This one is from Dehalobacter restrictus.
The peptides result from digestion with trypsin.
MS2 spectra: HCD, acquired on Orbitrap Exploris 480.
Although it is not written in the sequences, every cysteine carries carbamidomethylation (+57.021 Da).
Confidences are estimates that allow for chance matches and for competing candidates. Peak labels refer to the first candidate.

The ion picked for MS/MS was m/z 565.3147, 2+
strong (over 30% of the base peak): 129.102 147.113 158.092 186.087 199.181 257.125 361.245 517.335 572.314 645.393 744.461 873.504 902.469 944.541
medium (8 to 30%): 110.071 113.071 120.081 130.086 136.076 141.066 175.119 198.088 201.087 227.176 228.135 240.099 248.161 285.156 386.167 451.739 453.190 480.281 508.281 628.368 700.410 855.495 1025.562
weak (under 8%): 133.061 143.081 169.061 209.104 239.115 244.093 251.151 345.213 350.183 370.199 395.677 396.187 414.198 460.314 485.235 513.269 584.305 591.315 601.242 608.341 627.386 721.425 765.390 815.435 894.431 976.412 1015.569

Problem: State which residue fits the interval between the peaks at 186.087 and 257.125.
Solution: The peaks are 71.038 apart, matching alanine (A) with residue mass 71.037.

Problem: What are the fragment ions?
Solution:
  129.102 y1-18
  130.086 y1-17
  143.081 internal AA
  147.113 y1
  158.092 a2
  169.061 b2-17
  186.087 b2
  201.087 internal AE
  228.135 internal VQ
  239.115 b3-18
  240.099 b3-17
  248.161 y2
  257.125 b3
  285.156 internal VQG
  361.245 y3
  386.167 b4
  414.198 internal EVQG
  460.314 y4
  485.235 b5
  517.335 y5
  627.386 y6-18
  628.368 y6-17
  645.393 y6
  744.461 y7
  855.495 y8-18
  873.504 y8
  944.541 y9
  1015.569 y10

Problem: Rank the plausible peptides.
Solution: NAAEVQGVLTK
Match confidence: 0.99
Other contenders: none
Probable co-eluting peptide: HIHASEDDALQYGIK, charge 3, m/z 566.28; its peaks: b2 251.151, y4 480.281, y5 608.341, y6 721.425, b9 976.412